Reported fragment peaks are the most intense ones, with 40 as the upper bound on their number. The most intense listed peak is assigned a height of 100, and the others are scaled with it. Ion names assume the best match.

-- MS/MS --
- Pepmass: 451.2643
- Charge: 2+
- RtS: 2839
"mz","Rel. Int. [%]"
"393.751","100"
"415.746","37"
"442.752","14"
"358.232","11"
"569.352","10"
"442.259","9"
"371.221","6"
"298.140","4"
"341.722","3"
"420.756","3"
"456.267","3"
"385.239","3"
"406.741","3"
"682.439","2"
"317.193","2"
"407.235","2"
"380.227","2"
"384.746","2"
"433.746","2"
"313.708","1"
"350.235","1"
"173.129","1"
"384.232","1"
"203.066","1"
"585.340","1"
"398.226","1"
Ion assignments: 317.193 -> y3, 350.235 -> y6 2+, 393.751 -> y7 2+, 203.066 -> b2, 585.340 -> b5, 371.221 -> b6 2+, 406.741 -> b7 2+, 456.267 -> y4-NH3, 569.352 -> y5-NH3, 682.439 -> y6-NH3, 341.722 -> y6-NH3 2+, 384.746 -> y7-H2O 2+, 385.239 -> y7-NH3 2+, 298.140 -> b3-H2O, 398.226 -> b7-NH3 2+, 442.259 -> precursor-H2O 2+, 442.752 -> precursor-NH3 2+
Leading candidate: DSLLRRAA
Certainty: high
Modified residues: none
Elemental formula: C37H68N14O12
Bond coverage: 5 of 7
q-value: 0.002
Source protein: DNA topoisomerase 2-beta (TOP2B, Q02880)
Measured neutral mass: 900.514 Da
Order not shown by the fragments: L3-R5

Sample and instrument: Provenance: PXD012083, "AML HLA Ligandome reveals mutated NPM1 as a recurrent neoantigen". Sample: Homo sapiens. Conditions of this sample: material: peripheral blood mononuclear cells; clinical group: acute myeloid leukemia; extract: HLA-bound peptides (immunoprecipitation). Keep in mind that nobody digested this sample with a protease before measuring it. Note that fragmentation was by CID.